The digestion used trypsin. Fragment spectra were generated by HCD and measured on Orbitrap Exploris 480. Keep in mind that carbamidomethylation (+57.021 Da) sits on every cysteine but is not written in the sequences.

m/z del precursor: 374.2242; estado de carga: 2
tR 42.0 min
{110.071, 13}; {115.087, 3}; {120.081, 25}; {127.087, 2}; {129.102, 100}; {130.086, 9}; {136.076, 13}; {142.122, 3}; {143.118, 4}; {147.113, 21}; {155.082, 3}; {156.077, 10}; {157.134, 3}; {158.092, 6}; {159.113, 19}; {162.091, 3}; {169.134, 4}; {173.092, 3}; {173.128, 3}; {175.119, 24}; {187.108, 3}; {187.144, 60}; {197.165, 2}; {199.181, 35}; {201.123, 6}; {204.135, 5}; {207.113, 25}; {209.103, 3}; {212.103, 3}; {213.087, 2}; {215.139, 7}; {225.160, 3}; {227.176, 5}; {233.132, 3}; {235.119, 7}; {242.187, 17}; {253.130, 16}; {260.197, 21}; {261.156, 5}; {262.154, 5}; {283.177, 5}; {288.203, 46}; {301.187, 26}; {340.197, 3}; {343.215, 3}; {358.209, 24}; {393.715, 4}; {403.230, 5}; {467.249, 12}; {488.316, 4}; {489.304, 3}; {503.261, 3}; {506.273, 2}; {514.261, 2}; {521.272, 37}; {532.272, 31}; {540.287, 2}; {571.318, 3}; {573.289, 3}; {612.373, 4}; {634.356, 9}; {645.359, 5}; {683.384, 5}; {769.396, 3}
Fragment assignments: 129.102 -> y1-H2O; 130.086 -> y1-NH3; 136.076 -> Y immonium; 147.113 -> y1; 187.108 -> y2-NH3; 199.181 -> a2; 204.135 -> y2; 212.103 -> internal GPG; 227.176 -> b2; 283.177 -> y3-H2O; 301.187 -> y3; 340.197 -> y4-H2O; 358.209 -> y4; 521.272 -> y5; 634.356 -> y6
Potential peptides: {"IIYGPGK": "99%"}
Modifications: none
Precursor mass error: +1.6 ppm
Precursor neutral mass: 746.434 Da